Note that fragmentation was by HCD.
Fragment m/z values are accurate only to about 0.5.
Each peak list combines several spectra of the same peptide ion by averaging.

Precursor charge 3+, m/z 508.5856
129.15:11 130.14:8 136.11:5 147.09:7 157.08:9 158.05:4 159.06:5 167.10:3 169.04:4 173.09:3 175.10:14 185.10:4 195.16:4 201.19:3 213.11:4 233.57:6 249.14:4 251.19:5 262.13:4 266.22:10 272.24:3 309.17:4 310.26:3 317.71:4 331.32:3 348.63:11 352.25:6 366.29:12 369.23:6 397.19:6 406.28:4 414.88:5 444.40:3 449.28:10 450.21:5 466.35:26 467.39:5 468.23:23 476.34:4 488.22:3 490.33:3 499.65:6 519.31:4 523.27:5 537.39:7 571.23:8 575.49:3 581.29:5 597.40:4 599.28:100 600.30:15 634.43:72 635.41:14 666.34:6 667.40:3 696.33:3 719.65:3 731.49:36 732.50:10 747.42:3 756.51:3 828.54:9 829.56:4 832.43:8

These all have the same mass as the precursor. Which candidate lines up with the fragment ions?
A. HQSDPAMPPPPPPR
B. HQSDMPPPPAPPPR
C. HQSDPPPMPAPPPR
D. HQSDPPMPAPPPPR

The answer is B.

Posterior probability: 99%
Assignments: y1 = 175.10; y2 = 272.24; y3 = 369.23; y4 = 466.35; y5 = 537.39; y6 = 634.43; y7 = 731.49; y7(2+) = 366.29; y8 = 828.54; y8(2+) = 414.88; b2 = 266.22; b4 = 468.23; b5 = 599.28; b6 = 696.33; b6(2+) = 348.63; b7(2+) = 397.19; y1-H2O = 157.08; y3-NH3 = 352.25; y4-NH3 = 449.28; b2-NH3 = 249.14; b5-H2O = 581.29; y4 13C = 467.39; b5 13C = 600.30; y6 13C = 635.41; y7 13C = 732.50; y8 13C = 829.56